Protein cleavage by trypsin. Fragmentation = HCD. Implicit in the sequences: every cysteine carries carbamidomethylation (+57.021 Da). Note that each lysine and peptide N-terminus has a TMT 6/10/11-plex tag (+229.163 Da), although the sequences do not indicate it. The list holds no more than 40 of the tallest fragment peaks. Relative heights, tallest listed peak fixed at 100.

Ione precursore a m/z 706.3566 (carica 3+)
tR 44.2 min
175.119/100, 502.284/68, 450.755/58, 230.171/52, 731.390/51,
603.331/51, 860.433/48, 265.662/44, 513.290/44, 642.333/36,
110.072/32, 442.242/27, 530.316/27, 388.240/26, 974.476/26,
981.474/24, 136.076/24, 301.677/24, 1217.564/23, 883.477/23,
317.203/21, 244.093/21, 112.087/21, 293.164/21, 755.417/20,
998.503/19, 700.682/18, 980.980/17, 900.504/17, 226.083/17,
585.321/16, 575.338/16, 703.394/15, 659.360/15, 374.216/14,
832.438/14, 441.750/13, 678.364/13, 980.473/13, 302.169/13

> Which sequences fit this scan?
1) SANTQENQDQLEGAARR (very strong, 99%)

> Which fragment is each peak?
112.087 immonium R-NH3 | 175.119 y1 | 226.083 internal EN-H2O | 230.171 tag ion | 244.093 internal EN | 265.662 y5++ | 317.203 b1 | 388.240 b2 | 441.750 y8-H2O++ | 442.242 y8-NH3++ | 450.755 y8++ | 502.284 b3 | 513.290 y5-NH3 | 530.316 y5 | 575.338 a4 | 585.321 b4-H2O | 603.331 b4 | 642.333 y6-NH3 | 659.360 y6 | 700.682 parent-NH3+++ | 703.394 a5 | 731.390 b5 | 755.417 y7-NH3 | 832.438 a6 | 860.433 b6 | 883.477 y8-NH3 | 900.504 y8 | 974.476 b7 | 998.503 y9-NH3 | 1217.564 b9

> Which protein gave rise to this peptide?
LD21421p (Dmel\CG4282, Q8T092), residues 148 to 164.

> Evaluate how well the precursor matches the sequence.
Since the calculated m/z is 706.3559, the error works out to +0.9 ppm.

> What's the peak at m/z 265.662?
Peak at m/z 265.662, assigned y5++: the last 5 residues (GAARR), charge 2+.